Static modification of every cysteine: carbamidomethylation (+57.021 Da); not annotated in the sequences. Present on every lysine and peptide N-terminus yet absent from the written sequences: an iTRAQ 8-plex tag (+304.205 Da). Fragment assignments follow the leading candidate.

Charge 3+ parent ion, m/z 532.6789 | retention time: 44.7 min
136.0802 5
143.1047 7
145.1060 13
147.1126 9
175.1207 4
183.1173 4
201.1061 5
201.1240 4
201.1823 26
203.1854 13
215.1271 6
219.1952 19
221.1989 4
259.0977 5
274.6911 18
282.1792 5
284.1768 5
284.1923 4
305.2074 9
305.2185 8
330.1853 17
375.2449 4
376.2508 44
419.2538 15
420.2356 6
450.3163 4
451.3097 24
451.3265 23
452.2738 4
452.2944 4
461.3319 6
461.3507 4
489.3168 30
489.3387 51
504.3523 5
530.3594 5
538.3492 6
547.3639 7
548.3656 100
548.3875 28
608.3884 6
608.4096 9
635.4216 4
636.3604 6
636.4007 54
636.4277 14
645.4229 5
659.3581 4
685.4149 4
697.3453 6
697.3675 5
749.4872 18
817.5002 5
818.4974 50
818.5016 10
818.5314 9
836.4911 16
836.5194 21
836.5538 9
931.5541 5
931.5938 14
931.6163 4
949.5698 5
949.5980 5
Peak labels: 451.3265 is y1 +K | 548.3656 is y2 +P | 274.6911 is y2^2 | 376.2508 is b1 +A | 489.3387 is b2 +L | 636.4007 is b3 +F | 749.4872 is b4 +L | 836.5194 is b5 +S | 949.5980 is b6 +L | 530.3594 is y2-H2O | 818.5016 is b5-H2O | 931.5938 is b6-H2O | 461.3319 is a2 | 608.4096 is a3 | 201.1240 is LS internal
Call: ALFLSLVPK
Probability correct: 99%
Alternative assignments: n/a
Modified residues: only the fixed ones
Explained intensity: 45%
Backbone bonds with an ion: 8 of 8
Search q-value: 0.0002
Protein match: MI domain-containing protein (Ahy_B01g054119, A0A445ATC1)
Residues: 384-392
Species: Arachis hypogaea
Stretches of unproven order: none

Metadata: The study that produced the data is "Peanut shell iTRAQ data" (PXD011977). The biological material was derived from Arachis hypogaea. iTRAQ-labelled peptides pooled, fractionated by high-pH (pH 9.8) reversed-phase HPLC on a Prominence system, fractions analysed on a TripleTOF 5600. Recorded for this sample: run type: fraction series; material: shell; extract: high-pH reversed-phase peptide fraction; itraq channels: mixed treatment conditions. The protease used was trypsin. Instrument used: TripleTOF 5600.